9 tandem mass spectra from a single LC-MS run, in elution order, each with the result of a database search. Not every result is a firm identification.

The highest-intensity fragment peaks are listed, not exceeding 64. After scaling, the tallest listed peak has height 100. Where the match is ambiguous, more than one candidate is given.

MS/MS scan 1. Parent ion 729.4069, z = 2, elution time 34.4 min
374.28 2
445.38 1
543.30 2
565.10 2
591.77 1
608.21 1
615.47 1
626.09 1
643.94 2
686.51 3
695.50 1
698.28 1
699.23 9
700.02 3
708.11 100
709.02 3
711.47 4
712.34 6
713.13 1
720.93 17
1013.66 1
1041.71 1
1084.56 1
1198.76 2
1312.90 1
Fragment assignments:
374.28  y3
445.38  y4
1013.66  b9
Likeliest peptide: [Carbamyl]-TVEGREKGIANLK
Confidence: 0.35

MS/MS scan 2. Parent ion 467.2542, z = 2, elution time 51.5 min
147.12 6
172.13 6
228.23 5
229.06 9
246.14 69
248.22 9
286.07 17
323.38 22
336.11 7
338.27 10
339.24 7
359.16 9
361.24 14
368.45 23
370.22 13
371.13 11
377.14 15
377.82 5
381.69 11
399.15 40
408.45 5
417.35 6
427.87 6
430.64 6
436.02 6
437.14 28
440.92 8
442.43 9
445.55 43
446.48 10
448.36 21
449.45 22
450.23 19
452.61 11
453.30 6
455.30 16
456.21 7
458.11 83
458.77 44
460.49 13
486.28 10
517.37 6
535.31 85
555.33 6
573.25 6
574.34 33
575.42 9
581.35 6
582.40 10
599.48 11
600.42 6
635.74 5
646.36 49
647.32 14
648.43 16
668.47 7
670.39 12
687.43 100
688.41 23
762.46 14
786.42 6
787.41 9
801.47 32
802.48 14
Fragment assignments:
147.12  y1
248.22  y2
361.24  y3
448.36  y4
535.31  y5
648.43  y6
762.46  y7
381.69  y7 2+
417.35  y8 2+
172.13  b2
286.07  b3
399.15  b4
486.28  b5
573.25  b6
787.41  b8
517.37  y5-H2O
555.33  b6-H2O
668.47  b7-H2O
458.11  precursor-H2O 2+
Likeliest peptide: [Carbamyl]-GANISSITK
Confidence: 0.85

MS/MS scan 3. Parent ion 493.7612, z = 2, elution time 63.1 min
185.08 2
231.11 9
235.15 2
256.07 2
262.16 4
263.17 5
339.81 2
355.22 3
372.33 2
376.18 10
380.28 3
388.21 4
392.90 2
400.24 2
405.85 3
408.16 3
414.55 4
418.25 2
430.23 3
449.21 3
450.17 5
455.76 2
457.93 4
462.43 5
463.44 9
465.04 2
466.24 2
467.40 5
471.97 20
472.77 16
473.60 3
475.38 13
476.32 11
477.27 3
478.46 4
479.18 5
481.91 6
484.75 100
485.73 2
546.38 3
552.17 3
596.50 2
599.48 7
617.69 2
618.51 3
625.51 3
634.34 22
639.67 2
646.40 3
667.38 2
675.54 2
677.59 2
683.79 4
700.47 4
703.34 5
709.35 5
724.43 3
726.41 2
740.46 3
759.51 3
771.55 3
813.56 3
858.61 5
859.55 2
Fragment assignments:
599.48  y5
700.47  y6
388.21  b3
372.33  y3-NH3
484.75  precursor-H2O 2+
Likeliest peptide: [Carbamyl]-DQTPLLEK
Confidence: 0.85

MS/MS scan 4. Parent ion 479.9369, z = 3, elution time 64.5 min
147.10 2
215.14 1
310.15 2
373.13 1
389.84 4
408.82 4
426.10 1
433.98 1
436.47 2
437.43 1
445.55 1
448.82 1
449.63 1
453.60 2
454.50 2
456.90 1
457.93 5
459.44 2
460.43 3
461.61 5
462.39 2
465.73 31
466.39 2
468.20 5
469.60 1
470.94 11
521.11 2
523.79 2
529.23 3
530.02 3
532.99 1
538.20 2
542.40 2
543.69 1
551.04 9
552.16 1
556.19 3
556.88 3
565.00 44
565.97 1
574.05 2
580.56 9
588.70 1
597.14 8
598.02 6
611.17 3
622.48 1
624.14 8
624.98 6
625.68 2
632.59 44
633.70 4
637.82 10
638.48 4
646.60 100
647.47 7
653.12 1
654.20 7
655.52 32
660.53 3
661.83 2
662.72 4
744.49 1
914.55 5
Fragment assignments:
310.15  y2
389.84  y7 2+
660.53  b5
408.82  b6 2+
529.23  b9 2+
565.00  b10 2+
646.60  b11 2+
637.82  b11-NH3 2+ or b11-H2O 2+
Likeliest peptide: [Carbamyl]-AFLRERGLAAYK
Confidence: 0.90

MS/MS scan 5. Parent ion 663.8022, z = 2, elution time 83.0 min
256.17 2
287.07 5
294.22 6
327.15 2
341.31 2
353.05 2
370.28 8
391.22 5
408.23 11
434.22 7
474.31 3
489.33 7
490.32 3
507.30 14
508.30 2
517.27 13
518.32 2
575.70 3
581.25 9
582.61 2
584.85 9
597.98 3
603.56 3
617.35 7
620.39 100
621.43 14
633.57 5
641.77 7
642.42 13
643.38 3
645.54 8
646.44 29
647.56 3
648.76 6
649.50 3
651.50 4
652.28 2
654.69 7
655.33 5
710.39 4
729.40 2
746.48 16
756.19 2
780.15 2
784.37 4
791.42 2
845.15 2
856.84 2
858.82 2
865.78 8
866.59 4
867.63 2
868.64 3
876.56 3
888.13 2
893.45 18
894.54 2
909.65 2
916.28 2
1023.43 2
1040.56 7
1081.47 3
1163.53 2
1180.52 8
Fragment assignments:
489.33  y4
617.35  y5
746.48  y6
893.45  y7
1040.56  y8
584.85  y9 2+
287.07  b2
434.22  b3
581.25  b4
710.39  b5
1081.47  b8
1180.52  b9
729.40  y6-NH3
1023.43  y8-NH3
1163.53  b9-NH3
490.32  y4 isotope
894.54  y7 isotope
Likeliest peptide: [Carbamyl]-DQFFEQNEVK
Confidence: 0.85

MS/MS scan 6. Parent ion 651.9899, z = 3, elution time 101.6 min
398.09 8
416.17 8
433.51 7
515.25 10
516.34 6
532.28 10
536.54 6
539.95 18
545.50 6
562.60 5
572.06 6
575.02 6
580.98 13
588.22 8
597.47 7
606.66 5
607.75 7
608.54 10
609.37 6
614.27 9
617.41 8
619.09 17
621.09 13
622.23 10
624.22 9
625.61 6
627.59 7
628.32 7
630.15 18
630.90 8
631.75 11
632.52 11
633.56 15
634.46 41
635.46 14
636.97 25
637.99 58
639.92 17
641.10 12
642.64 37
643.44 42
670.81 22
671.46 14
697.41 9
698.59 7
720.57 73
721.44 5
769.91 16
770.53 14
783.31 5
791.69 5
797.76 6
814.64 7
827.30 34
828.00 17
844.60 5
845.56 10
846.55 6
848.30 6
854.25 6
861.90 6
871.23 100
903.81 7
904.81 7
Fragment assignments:
532.28  y4
539.95  y9 2+
670.81  y11 2+
720.57  y12 2+
769.91  y13 2+
827.30  y14 2+
871.23  y15 2+
416.17  b4
515.25  b5
614.27  b6
Likeliest peptide: [Carbamyl]-GISDVVFDRGGYLYHGR
Confidence: 0.70

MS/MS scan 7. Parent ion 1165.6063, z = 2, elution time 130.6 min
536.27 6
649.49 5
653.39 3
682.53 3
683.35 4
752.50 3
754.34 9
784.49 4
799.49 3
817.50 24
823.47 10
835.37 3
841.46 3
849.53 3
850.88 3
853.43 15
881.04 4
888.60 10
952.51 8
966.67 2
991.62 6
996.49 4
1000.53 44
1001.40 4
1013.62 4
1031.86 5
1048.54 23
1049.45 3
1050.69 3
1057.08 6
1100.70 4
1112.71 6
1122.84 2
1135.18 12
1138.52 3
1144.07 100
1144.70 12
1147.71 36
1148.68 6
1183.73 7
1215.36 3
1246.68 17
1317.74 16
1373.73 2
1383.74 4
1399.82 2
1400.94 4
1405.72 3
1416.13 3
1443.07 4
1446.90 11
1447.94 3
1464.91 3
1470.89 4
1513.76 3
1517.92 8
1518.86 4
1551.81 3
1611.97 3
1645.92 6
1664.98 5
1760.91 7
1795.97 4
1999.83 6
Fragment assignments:
536.27  y4
649.49  y5
817.50  y7
888.60  y8
1048.54  y9
1147.71  y10
1246.68  y11
1317.74  y12
1446.90  y13
1517.92  y14
1645.92  y15
823.47  y15 2+
1760.91  y16
881.04  y16 2+
1000.53  y19 2+
1057.08  y20 2+
1100.70  y21 2+
1013.62  b10
1183.73  b12
1513.76  b15
799.49  y7-H2O
996.49  b10-NH3
1049.45  y9 isotope
1148.68  y10 isotope
1447.94  y13 isotope
1518.86  y14 isotope
Likeliest peptide: [Carbamyl]-SSIPAADKAEAVVC[Carbamidomethyl]APALFLEK
Confidence: 0.85

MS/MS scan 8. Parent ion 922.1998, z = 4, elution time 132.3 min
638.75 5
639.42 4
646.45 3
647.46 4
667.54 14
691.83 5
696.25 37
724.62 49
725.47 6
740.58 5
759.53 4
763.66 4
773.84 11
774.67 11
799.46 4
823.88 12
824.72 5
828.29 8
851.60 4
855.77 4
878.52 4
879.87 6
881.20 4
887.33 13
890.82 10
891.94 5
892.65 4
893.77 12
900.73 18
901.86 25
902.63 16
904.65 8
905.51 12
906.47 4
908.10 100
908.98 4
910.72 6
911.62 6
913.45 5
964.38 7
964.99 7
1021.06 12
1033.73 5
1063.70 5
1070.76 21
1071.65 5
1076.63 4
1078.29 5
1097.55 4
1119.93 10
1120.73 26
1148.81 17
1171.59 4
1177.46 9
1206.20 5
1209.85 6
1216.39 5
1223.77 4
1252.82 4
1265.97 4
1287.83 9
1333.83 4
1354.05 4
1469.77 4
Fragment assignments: none
Likeliest peptide: unknown

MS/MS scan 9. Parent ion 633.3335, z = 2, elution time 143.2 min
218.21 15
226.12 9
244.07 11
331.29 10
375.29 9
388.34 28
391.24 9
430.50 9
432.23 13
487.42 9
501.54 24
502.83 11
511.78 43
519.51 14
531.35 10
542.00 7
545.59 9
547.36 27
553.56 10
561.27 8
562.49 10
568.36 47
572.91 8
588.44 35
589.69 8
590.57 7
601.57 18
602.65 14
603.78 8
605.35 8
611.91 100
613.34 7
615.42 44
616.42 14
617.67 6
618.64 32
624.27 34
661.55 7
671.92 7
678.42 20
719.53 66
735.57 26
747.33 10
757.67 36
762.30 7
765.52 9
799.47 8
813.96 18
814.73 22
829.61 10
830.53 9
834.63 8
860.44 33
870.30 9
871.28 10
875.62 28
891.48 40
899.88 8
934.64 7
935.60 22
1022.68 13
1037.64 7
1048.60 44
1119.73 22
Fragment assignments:
218.21  y2
331.29  y3
388.34  y4
501.54  y5
588.44  y6
735.57  y7
834.63  y8
891.48  y9
1022.68  y10
511.78  y10 2+
568.36  y11 2+
375.29  b3
432.23  b4
531.35  b5
678.42  b6
765.52  b7
935.60  b9
1048.60  b10
1119.73  b11
226.12  b2-H2O
747.33  b7-H2O
860.44  b8-H2O
624.27  precursor-H2O 2+
Likeliest peptide: [Carbamyl]-SIMGVM[Oxidation]SLGIAK
Confidence: 0.80
Alternative assignments: [Carbamyl]-SIM[Oxidation]GVMSLGIAK - 0.05
The fragments leave the site open.

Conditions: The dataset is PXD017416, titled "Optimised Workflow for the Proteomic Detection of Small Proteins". The material is from Bacillus subtilis subsp. subtilis str. 168. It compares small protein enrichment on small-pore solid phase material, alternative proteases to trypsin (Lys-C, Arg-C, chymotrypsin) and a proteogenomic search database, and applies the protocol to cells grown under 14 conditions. Cleaved with trypsin. Ion dissociation was performed by CID. Fragment tolerance: 0.5 m/z.